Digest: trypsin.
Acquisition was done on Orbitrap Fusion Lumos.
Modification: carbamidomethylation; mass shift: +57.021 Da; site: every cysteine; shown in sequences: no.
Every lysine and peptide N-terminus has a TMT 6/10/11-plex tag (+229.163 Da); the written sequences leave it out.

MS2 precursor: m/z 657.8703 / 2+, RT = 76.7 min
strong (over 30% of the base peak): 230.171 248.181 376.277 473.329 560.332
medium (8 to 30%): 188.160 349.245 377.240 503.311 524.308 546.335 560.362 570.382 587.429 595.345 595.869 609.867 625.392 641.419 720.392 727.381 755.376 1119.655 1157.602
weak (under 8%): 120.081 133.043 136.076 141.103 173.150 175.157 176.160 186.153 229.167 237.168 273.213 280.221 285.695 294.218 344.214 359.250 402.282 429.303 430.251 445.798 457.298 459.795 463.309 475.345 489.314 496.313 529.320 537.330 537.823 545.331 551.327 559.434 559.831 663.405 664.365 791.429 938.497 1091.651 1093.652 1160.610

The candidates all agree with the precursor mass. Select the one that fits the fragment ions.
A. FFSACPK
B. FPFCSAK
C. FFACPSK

The answer is FFACPSK, option C.

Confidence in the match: high, 99%
Fragment annotation: 120.08: imm. F; 133.04: imm. C(cam); 230.17: intact tag; 349.25: a1; 359.25: y1-NH3; 376.28: y1; 377.24: b1; 463.31: y2; 496.31: a2; 524.31: b2; 560.36: y3; 595.35: b3; 720.39: y4; 727.38: a4; 755.38: b4; 791.43: y5; 938.50: y6